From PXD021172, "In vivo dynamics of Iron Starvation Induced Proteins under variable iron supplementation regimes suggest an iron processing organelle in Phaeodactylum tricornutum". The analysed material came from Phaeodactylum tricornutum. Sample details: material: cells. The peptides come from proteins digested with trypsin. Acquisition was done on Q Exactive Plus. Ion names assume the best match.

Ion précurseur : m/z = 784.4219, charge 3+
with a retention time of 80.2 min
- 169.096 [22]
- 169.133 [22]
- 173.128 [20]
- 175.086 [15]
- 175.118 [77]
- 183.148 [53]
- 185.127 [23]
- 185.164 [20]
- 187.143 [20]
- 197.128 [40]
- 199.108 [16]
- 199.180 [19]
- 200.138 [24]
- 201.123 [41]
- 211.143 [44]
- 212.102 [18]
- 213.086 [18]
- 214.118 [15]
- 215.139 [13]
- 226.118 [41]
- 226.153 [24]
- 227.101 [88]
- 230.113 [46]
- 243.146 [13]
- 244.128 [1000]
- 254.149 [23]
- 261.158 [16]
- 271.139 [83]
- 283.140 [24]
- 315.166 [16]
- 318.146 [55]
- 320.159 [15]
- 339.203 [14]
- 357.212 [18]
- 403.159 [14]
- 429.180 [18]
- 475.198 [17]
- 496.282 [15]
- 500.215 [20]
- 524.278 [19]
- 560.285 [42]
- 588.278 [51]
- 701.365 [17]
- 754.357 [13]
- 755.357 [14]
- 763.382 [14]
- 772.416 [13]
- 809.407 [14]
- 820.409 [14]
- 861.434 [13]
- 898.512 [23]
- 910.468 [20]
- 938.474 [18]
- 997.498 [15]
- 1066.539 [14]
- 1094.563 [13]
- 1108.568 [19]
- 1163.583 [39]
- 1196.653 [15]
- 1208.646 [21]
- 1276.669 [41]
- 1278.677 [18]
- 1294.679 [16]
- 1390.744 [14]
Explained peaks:
| m/z | ion |
|---|---|
| 244.128 | y2 |
| 357.212 | y3 |
| 271.139 | b3 |
| 475.198 | b5 |
| 588.278 | b6 |
| 701.365 | b7 |
| 763.382 | b14(2+) |
| 226.118 | y2-18 |
| 227.101 | y2-17 |
| 339.203 | y3-18 |
| 524.278 | b6-64 |
| 1094.563 | b21-17(2+) |
| 243.146 | a3 |
| 560.285 | a6 |
| 173.128 | internal SL-28 |
| 183.148 | internal LP-28 |
| 185.127 | internal LA |
| 201.123 | internal SL |
| 211.143 | internal LP |
| 318.146 | internal M(ox)GI |
Suggested sequence: AAQM(ox)GILALM(ox)VHEQLGVSLLPQ
Conf.: probable
Chemical formula: C103H175N27O31S2; Monoisotopic mass: 2350.2389 Da; Mass error: +2.1 ppm; Intensity explained: 64%; Cleavages seen: 7 of 21; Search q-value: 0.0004; Measured neutral mass: 2350.244 Da; Residues whose order the peaks leave open: A1-Q3, M4-G5, A8-Q14, L15-L19, P21-Q22